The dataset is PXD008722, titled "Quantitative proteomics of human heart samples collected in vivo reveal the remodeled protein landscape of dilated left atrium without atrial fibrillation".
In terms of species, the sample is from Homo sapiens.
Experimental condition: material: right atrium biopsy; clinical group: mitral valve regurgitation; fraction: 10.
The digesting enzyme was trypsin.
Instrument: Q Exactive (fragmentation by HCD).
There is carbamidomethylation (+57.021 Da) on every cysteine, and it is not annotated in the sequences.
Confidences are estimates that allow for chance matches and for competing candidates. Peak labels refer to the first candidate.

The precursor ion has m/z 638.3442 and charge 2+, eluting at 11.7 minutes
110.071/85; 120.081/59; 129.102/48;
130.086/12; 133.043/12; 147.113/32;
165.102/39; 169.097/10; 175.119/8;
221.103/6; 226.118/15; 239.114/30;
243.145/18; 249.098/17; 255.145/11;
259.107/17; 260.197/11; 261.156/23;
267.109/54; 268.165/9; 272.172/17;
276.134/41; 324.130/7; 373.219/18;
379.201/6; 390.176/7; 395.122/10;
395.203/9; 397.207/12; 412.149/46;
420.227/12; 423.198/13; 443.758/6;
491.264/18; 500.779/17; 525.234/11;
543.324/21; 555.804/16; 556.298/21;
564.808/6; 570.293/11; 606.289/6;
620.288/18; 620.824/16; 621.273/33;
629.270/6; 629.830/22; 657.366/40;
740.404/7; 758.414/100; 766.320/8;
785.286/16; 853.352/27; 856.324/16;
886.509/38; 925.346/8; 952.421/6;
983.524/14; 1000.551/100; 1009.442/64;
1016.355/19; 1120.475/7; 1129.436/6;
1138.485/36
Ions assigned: 120.081 [imm. F] | 175.119 [y1] | 243.145 [NK internal] | 255.145 [y2-17] | 259.107 [b2-17] | 272.172 [y2] | 276.134 [b2] | 373.219 [y3] | 390.176 [b3] | 443.758 [y8^2+] | 500.779 [y9^2+] | 543.324 [y5] | 555.804 [y10-18^2+] | 556.298 [y10-17^2+] | 564.808 [y10^2+] | 629.830 [precursor-17^2+] | 657.366 [y6] | 740.404 [y7-18] | 758.414 [y7] | 886.509 [y8] | 983.524 [y9-17] | 1000.551 [y9]
Best hit: FQNKTNGITPR
Probability: 99%
Intensity explained: 42%
Cleavages seen: 9 of 10
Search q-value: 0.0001
Order not fixed by the main ion series: G7-I8
Likely also present: HEGVSCDACLK/2 at m/z 638.28, with 147.113 [y1] | 260.197 [y2] | 267.109 [b2] | 324.130 [b3] | 420.227 [y3] | 423.198 [b4] | 491.264 [y4] | 606.289 [y5] | 766.320 [y6] | 785.286 [b7] | 853.352 [y7] | 856.324 [b8] | 952.421 [y8] | 1009.442 [y9] | 1016.355 [b9] | 1129.436 [b10] | 1138.485 [y10]